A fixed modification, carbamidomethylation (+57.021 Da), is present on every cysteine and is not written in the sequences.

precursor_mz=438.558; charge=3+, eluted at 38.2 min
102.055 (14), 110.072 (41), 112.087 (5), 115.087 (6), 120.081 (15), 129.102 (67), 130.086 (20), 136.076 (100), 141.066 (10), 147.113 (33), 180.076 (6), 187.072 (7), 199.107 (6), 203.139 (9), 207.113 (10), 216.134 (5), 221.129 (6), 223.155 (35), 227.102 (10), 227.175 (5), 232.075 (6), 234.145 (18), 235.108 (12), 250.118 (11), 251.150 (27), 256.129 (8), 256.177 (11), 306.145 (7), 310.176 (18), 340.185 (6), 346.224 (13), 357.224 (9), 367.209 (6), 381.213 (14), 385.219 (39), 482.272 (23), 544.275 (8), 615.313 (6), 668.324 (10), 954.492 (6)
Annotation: 147.113 y(1) | 310.176 y(2) | 381.213 y(3) | 544.275 y(4) | 615.313 y(5) | 954.492 y(8) | 232.075 b(2) | 129.102 y(1)-H2O | 130.086 y(1)-NH3 | 306.145 int(AYA) | 340.185 int(PEI) | 102.055 imm. E | 136.076 imm. Y
Suggested sequence: ACKPEIAYAYK
ID confidence: almost certain, 99%
Intensity explained: 46% | Source protein: Complement C5 (C5, A0A9L0RMF3) | Location: 1552-1562 | Protein's organism: Equus caballus | Precursor neutral mass: 1312.652 Da | Residues the ladder does not order: A1-C2, P4-I6

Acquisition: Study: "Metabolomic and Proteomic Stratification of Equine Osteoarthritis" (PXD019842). Derived from Equus caballus. Sample conditions: material: synovial fluid; extract: ProteoMiner depleted. The protein sample was treated with trypsin for digestion. MS instrument: Q Exactive.